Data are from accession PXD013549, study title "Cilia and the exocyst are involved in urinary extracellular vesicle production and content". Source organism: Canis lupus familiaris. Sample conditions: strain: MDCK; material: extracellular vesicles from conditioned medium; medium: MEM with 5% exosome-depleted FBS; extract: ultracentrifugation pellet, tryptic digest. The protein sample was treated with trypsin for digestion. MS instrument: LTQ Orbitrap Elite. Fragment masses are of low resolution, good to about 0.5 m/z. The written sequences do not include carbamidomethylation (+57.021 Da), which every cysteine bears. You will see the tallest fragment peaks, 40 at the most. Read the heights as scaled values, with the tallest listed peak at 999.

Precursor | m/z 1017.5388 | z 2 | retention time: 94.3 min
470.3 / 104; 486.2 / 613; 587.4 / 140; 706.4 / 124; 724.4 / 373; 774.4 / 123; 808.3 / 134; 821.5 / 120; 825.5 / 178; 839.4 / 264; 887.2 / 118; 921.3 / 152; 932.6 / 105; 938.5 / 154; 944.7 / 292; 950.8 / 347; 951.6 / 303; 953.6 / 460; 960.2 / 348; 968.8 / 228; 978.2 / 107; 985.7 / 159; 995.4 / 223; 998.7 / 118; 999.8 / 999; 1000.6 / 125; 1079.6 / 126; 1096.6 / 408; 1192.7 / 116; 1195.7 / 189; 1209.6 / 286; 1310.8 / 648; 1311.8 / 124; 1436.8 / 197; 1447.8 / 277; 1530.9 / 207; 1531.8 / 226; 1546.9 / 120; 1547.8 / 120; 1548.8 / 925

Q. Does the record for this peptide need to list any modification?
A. Negative.

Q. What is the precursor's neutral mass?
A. Taking the proton mass 1.00728 off the m/z and then multiplying by 2 gives 2033.063 Da.

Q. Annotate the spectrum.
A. 486.2 = y4, 587.4 = y5, 724.4 = y6, 839.4 = y7, 1096.6 = y9, 1209.6 = y10, 1436.8 = y12, 960.2 = y16++, 470.3 = b4, 825.5 = b7, 938.5 = b8, 1195.7 = b10, 1310.8 = b11, 1447.8 = b12, 1548.8 = b13, 944.7 = b16++, 706.4 = y6-H2O, 1079.6 = y9-NH3, 1192.7 = y10-NH3, 1546.9 = y13-H2O, 887.2 = y15-H2O++, 1530.9 = b13-H2O, 1531.8 = b13-NH3, 1311.8 = b11 M+1

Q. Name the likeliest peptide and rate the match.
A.
1. DQLIQNLLKEDHTPQNK: 99%

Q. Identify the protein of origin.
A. L-lactate dehydrogenase (LDHA, A0A8C0PCN9), residues 65 to 81 (shared; other genes: 1).

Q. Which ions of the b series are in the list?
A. b4, b7, b8, b10, b11, b12, b13 and b16.